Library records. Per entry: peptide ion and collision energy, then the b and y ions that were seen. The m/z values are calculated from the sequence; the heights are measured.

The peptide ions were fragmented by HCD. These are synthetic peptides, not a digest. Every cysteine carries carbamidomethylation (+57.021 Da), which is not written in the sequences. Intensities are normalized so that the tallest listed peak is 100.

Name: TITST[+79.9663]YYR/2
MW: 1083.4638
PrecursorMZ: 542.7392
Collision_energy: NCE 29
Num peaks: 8
175.119 25 y1
215.139 55 b2
316.187 3 b3
338.182 10 y2
435.673 10 y6 2+
501.246 20 y3
769.292 11 y5
870.339 100 y6

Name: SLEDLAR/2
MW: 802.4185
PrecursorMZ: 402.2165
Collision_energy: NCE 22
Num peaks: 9
175.119 3 y1
201.123 32 b2
246.156 4 y2
330.166 2 b3
358.701 5 y6 2+
359.240 6 y3
474.267 22 y4
603.310 100 y5
716.394 2 y6

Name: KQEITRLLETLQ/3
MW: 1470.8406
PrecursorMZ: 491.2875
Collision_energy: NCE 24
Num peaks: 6
147.076 70 y1
260.160 5 y2
491.806 6 b8 2+
556.327 13 b9 2+
606.851 79 b10 2+
663.393 100 b11 2+

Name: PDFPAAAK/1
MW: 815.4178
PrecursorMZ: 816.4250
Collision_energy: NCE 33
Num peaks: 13
147.113 12 y1
213.087 33 b2
218.150 8 y2
289.187 20 y3
360.155 44 b3
360.224 6 y4
457.208 16 b4
457.277 100 y5
528.245 21 b5
599.282 23 b6
604.345 49 y6
670.320 13 b7
719.372 6 y7

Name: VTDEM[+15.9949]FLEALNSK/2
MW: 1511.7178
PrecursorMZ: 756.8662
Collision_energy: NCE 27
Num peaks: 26
147.113 9 y1
201.123 48 b2
234.145 32 y2
316.150 19 b3
348.188 67 y3
445.193 23 b4
461.272 42 y4
532.309 83 y5
534.773 13 y9 2+
592.228 21 b5
599.295 9 y10 2+
656.808 9 y11 2+
661.352 100 y6
707.332 29 y12 2+
739.297 13 b6
774.436 87 y7
852.381 14 b7
921.504 96 y8
981.423 8 b8
1052.460 10 b9
1068.539 51 y9
1165.545 6 b10
1197.582 21 y10
1279.588 2 b11
1312.609 63 y11
1413.657 12 y12

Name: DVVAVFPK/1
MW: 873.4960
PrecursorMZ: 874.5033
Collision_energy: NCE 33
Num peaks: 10
147.113 6 y1
215.103 13 b2
244.166 39 y2
314.171 38 b3
385.208 100 b4
391.234 35 y3
484.277 30 b5
490.302 5 y4
561.340 4 y5
631.345 4 b6